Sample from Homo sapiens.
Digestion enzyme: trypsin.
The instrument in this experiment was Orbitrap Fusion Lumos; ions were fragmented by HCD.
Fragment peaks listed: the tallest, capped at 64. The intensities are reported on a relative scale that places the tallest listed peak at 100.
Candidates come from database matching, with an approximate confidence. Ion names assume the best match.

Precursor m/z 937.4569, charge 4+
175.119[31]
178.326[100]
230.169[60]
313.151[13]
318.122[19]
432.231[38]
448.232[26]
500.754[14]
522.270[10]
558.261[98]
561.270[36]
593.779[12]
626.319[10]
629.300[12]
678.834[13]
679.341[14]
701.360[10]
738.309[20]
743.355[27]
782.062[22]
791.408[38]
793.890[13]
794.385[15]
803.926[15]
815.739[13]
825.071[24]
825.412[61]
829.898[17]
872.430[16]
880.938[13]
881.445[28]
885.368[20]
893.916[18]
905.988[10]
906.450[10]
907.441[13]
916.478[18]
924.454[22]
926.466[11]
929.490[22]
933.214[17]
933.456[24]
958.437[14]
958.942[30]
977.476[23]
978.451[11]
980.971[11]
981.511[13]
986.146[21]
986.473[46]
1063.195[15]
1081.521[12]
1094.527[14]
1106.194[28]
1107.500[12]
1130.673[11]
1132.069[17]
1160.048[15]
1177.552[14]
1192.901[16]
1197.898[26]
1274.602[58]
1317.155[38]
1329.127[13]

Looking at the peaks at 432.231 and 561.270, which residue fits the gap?
Here the gap is 129.039, a match for glutamate (E) with its residue mass of 129.043.

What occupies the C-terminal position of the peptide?
R, arginine.

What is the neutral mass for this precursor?
3745.798 Da, the result of (m/z minus 1.00728) times 4.

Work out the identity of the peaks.
| m/z | ion |
|---|---|
| 175.12 | y1 |
| 230.17 | cleaved tag |
| 318.12 | y2-NH3 |
| 432.23 | b2 |
| 448.23 | y3 |
| 500.75 | b7++ |
| 558.26 | b8++ |
| 561.27 | b3 |
| 593.78 | b9++ |
| 629.30 | b10++ |
| 678.83 | b11++ |
| 679.34 | b11++ M+1 |
| 743.36 | b12++ |
| 782.06 | b18+++ |
| 791.41 | y6 |
| 793.89 | b13++ |
| 794.39 | b13++ M+1 |
| 825.07 | b19+++ |
| 825.41 | b19+++ M+1 |
| 872.43 | y13-NH3++ |
| 893.92 | b15++ |
| 906.45 | y7 |
| 916.48 | y14++ |
| 933.21 | precursor-NH3++++ |
| 958.44 | b16++ |
| 958.94 | b16++ M+1 |
| 977.48 | y8 |
| 986.15 | b24+++ |
| 986.47 | b24+++ M+1 |
| 1177.55 | y10 |
| 1274.60 | y11 |

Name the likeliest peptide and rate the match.
[TMT6plex]-SDEPARDDAAVETAEEAK[TMT6plex]EPAEADITELC[Carbamidomethyl]R
Confidence: high

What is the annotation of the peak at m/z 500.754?
The peak at m/z 500.754 comes from b7++, that is, the first 7 residues (SDEPARD), charge 2+.